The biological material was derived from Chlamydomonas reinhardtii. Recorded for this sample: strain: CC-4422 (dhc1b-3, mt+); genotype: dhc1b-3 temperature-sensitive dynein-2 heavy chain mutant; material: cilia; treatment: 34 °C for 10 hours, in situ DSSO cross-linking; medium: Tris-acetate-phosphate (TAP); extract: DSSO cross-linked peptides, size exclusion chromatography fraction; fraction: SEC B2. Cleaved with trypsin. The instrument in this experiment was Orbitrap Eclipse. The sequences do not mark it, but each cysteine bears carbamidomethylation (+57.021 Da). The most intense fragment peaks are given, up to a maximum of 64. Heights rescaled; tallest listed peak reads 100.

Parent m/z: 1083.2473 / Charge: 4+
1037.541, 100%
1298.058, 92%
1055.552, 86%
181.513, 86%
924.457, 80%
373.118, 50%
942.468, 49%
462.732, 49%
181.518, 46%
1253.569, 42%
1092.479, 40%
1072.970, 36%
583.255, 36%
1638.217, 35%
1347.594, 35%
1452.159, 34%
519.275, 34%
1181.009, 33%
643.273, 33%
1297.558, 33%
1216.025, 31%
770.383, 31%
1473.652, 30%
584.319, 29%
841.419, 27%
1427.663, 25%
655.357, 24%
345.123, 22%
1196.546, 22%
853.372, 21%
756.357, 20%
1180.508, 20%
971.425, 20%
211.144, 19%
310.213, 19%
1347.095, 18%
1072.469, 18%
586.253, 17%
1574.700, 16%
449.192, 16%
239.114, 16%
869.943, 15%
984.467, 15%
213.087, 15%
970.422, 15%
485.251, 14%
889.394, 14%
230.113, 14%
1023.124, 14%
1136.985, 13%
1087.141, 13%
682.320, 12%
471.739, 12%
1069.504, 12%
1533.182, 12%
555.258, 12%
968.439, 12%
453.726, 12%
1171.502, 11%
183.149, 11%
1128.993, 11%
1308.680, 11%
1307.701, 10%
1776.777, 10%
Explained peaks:
y3 +NCR 449.192
y4 +H 586.253
y5 +G 643.273
y6 +L 756.357
y8 +EV 984.467
y10 +PD 1196.546
y11 +G 1253.569
y13 +GY 1473.652
y14 +T 1574.700
y15++ +M 853.372
y16 +A 1776.777
y17++ +Y 970.422
y19++ +GF 1072.469
y20++ +E 1136.985
y21++ +S 1180.508
y22++ +A 1216.025
y23++ +Y 1297.558
y24++ +V 1347.095
y26++ +PL 1452.159
y26+++ 968.439
y29++ +PDC 1638.217
y29+++ 1092.479
b2 +HT 239.114
b4 +FV 485.251
b5 +V 584.319
b6 +A 655.357
b7 +D 770.383
b8 +A 841.419
b9 +T 942.468
b9++ 471.739
b10 +L 1055.552
b13 +PDC 1427.663
y21-H2O++ 1171.502
b9-H2O 924.457
b9-H2O++ 462.732
b10-H2O 1037.541
b10-H2O++ 519.275
int LP-CO 183.149
int LP 211.144
int PD 213.087
int PLV 310.213
int PDC 373.118
int PDCPL 583.255
int PDCPLV 682.320
y19++ isotope 1072.970
y21++ isotope 1181.009
y23++ isotope 1298.058
y24++ isotope 1347.594
Assignment: HTFVVADATLPDCPLVYASEGFYAMTGYGPDEVLGHNCR [very strong, 99%]
Modifications: only the fixed ones
Chemical formula: C192H281N49O60S3
Calculated mass: 4328.9606 Da
Matched intensity: 82%
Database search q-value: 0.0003
Protein: Phototropin (PHOT, Q8LPD9)
Protein positions: 20-58